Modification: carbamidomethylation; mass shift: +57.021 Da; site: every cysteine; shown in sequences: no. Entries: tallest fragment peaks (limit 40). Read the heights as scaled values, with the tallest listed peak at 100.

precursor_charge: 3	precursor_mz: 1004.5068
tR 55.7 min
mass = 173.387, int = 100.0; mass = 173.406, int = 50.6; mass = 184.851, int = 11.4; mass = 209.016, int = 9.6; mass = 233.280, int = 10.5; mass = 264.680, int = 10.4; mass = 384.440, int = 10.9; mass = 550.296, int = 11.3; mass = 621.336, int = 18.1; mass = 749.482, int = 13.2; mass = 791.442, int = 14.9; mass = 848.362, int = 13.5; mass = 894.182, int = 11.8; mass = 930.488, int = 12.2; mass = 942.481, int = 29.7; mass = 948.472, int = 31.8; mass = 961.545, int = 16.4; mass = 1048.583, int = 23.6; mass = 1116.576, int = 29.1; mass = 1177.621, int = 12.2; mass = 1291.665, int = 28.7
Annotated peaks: y4 at 550.296; y5 at 621.336; y7 at 791.442; y9 at 961.545; y10 at 1048.583; y11 at 1177.621; y12 at 1291.665; y17++ at 948.472; b10 at 1116.576
Possible identities:
1. LGTCMIDVLLPQTFMNESGLAVAEFVR (prob. 0.90)
Mods: only the fixed ones
Molecular formula: C133H215N33O40S3
Theoretical neutral mass: 3010.4966 Da
Error: +0.6 ppm
Share of listed intensity explained: 40%
Source protein: Peptidyl-tRNA hydrolase (pth, A0A0D8FVC3)
Position in protein: 53-79
Measured neutral mass: 3010.499 Da
Order not fixed by the main ion series: L1-L10, P11-M15, G19-L20, A21-V22, E24-R27

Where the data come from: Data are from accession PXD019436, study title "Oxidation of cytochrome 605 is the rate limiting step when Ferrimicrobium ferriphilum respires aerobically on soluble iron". The sample material stems from Ferrimicrobium acidiphilum DSM 19497. The study asks which respiratory proteins let the acidophilic actinobacterium Ferrimicrobium acidiphilum oxidise extracellular ferrous iron, combining in situ absorbance kinetics on intact cells with genomic and proteomic analysis. For the proteome, a single cell pellet was digested and fractionated offline into 12 fractions, each analysed by LC-MS/MS. Experimental condition: run type: fraction series; strain: DSM 19497; material: cells; fraction: basic reverse phase fraction 05. Enzyme used for proteolysis: trypsin. Spectra were recorded on Orbitrap Fusion using HCD fragmentation.